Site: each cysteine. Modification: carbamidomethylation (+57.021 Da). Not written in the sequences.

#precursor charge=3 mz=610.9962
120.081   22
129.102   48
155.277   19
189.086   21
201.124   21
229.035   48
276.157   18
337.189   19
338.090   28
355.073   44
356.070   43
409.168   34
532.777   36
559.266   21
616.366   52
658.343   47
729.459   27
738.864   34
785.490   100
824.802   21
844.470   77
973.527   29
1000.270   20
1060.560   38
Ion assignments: y7 at 844.470 | y5 at 616.366 | y1-H2O at 129.102 | b6 at 658.343 | y9 at 1060.560 | y8 at 973.527 | y6 at 729.459 | b5 at 559.266 | y2 at 276.157
Suggested sequence: AEKTEVLSEDLLQVEK
Certainty: confident
Other possibilities: n/a
PTMs: none
Molecular formula: C79H135N19O30
Error: +2.5 ppm
Matched intensity: 41%
Cleavages seen: 8 of 15
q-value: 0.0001
Taxon: Homo sapiens
Precursor neutral mass: 1829.967 Da
Residues the ladder does not order: A1-E5, L12-V14, E15-K16

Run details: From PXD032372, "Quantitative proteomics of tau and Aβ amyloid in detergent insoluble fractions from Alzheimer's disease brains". Taxonomy: Homo sapiens. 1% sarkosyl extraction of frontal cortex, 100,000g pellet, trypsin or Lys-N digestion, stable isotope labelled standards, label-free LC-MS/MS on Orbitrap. Sample conditions: material: frontal cortex; clinical group: Alzheimer's disease. Protease used: trypsin. Spectra were acquired by HCD fragmentation; the instrument was Orbitrap Eclipse.